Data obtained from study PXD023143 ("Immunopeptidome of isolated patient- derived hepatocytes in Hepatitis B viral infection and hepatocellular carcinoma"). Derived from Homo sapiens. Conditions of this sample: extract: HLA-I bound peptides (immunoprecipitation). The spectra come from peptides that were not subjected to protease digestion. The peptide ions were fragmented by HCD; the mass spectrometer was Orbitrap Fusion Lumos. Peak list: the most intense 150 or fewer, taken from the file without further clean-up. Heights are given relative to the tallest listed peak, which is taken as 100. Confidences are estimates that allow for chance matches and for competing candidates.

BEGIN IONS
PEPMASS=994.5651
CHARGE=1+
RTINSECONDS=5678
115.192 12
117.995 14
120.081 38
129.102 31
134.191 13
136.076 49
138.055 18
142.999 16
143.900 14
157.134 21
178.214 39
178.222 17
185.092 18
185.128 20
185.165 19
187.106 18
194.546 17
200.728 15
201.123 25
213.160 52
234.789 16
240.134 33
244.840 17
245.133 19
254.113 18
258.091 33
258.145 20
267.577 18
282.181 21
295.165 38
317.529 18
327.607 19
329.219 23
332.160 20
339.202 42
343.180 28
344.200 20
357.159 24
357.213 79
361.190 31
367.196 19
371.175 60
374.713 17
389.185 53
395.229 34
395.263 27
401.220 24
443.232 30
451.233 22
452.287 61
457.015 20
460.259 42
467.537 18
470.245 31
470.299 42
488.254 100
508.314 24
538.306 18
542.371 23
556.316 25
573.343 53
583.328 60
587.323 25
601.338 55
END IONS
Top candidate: VLMGSLVYL
Assignment confidence: good
Calculated monoisotopic mass: 993.5569 Da | Precursor mass error: +0.9 ppm | Bonds covered: 6 of 8 | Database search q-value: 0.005
Assignments: 136.076 (imm(Y)) | 185.165 (a2) | 213.160 (b2) | 240.134 (int. GSL-H2O) | 258.145 (int. GSL) | 295.165 (y2) | 344.200 (b3) | 357.213 (int. GSLV) | 389.185 (int. LMGS) | 401.220 (b4) | 460.259 (a5) | 470.245 (b5-H2O) | 488.254 (b5) | 573.343 (a6) | 583.328 (b6-H2O) | 601.338 (b6)